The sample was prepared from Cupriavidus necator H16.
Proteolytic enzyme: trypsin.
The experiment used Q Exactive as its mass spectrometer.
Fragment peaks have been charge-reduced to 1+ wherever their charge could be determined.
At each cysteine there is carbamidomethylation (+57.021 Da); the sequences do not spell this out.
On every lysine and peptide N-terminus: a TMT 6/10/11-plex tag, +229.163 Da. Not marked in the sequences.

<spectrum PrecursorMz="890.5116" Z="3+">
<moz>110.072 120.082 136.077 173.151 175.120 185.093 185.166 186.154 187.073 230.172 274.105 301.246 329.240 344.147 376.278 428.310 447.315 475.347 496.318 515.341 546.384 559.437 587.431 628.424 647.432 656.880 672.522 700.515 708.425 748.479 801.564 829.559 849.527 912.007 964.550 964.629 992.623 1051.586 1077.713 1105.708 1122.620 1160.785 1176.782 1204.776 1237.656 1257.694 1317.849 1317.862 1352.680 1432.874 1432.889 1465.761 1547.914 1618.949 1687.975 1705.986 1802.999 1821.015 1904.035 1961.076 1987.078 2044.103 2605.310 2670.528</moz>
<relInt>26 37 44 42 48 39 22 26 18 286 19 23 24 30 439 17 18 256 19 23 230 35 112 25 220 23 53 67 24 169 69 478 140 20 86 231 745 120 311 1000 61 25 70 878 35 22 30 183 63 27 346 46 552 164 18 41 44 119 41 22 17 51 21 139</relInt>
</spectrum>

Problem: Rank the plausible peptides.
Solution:
1. KIEYIVLDDASDTTTAVK (99%)

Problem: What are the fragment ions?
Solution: y1 +K = 376.278; y2 +V = 475.347; y3 +A = 546.384; y4 +T = 647.432; y5 +T = 748.479; y6 +T = 849.527; y7 +D = 964.550; y8 +S = 1051.586; y9 +A = 1122.620; y10 +D = 1237.656; y11 +D = 1352.680; y12 +L = 1465.761; b1 +K = 587.431; b2 +I = 700.515; b3 +E = 829.559; b4 +Y = 992.623; b5 +I = 1105.708; b6 +V = 1204.776; b7 +L = 1317.849; b8 +D = 1432.889; b9 +D = 1547.914; b10 +A = 1618.949; b11 +S = 1705.986; b12 +D = 1821.015; b11-H2O = 1687.975; b12-H2O = 1802.999; b13-H2O = 1904.035; a1 = 559.437; a2 = 672.522; a3 = 801.564; a4 = 964.629; a5 = 1077.713; a6 = 1176.782; int. DA = 187.073; int. DAS = 274.105; int. LDD = 344.147; Y immonium = 136.077; whole tag = 230.172